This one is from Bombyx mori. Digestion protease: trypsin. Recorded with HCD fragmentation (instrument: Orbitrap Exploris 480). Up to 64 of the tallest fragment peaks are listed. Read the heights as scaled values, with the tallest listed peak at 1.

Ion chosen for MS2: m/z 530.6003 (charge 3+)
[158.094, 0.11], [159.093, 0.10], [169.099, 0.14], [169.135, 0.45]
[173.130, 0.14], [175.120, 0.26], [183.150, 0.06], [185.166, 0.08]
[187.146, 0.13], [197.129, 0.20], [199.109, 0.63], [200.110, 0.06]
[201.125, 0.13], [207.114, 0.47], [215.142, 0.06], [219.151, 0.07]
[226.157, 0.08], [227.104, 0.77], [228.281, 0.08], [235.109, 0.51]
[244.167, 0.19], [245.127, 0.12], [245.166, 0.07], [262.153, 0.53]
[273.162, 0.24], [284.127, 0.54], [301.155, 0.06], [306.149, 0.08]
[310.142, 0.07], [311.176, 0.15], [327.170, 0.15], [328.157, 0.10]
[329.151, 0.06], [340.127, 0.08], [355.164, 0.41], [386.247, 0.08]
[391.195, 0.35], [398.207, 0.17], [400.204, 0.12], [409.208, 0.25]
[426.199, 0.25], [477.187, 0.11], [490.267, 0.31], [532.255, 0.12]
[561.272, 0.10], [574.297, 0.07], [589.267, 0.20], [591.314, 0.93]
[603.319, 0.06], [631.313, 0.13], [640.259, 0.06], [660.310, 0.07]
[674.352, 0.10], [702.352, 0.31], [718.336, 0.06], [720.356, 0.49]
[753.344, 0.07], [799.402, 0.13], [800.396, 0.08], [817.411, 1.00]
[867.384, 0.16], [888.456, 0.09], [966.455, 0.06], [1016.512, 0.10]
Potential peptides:
  YALPEGAAPETVESR	99%
Theoretical neutral mass: 1588.7733 Da; Precursor mass error: +3.6 ppm; Matched intensity: 71%; Precursor neutral mass: 1588.779 Da; Residues whose order the peaks leave open: Y1-A2, L3-E5
Annotated peaks:
m/z 158.094: y1-NH3
m/z 169.099: internal AP
m/z 173.130: internal TV-CO
m/z 175.120: y1
m/z 199.109: internal PE-CO
m/z 201.125: internal TV
m/z 207.114: a2
m/z 227.104: internal PE
m/z 235.109: b2
m/z 245.127: y2-NH3
m/z 262.153: y2
m/z 284.127: internal PEG
m/z 329.151: internal EGAA
m/z 355.164: internal PEGA
m/z 391.195: y3
m/z 400.204: y7-H2O²⁺
m/z 409.208: y7²⁺
m/z 426.199: internal PEGAA
m/z 490.267: y4
m/z 574.297: b5
m/z 591.314: y5
m/z 603.319: a6
m/z 631.313: b6
m/z 674.352: a7
m/z 702.352: b7
m/z 720.356: y6
m/z 799.402: y7-H2O
m/z 817.411: y7
m/z 888.456: y8
m/z 1016.512: y10